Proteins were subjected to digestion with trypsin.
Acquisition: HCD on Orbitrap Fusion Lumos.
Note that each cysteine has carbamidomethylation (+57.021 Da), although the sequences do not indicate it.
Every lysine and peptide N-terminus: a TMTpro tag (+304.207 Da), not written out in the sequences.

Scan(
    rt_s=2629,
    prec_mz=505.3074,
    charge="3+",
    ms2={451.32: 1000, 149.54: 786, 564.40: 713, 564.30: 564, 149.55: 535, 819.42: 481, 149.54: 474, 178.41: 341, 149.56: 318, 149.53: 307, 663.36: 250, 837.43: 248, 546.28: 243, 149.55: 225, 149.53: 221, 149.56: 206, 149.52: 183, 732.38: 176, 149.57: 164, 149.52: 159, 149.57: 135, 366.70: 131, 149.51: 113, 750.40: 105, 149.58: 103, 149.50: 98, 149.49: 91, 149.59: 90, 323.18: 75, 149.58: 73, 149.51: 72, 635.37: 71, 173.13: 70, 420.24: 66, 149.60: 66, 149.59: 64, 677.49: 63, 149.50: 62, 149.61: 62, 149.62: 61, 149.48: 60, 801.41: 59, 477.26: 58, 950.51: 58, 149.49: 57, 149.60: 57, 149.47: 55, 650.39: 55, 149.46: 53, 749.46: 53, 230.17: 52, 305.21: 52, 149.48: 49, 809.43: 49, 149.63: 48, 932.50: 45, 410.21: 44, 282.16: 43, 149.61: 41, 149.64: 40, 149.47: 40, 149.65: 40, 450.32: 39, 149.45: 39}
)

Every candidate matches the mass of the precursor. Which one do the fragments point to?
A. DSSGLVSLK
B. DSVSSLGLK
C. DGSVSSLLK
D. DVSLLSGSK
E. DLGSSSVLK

C - DGSVSSLLK.

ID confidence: 99%
Peak labels: whole tag (305.21); b(1)+ (420.24); y(1)+ (451.32); b(2)+ (477.26); b(3)-H2O+ (546.28); b(3)+ (564.30); y(2)+ (564.40); a(4)+ (635.37); b(4)+ (663.36); y(3)+ (677.49); b(5)-H2O+ (732.38); b(5)+ (750.40); a(6)+ (809.43); b(6)-H2O+ (819.42); b(6)+ (837.43); b(7)-H2O+ (932.50); b(7)+ (950.51)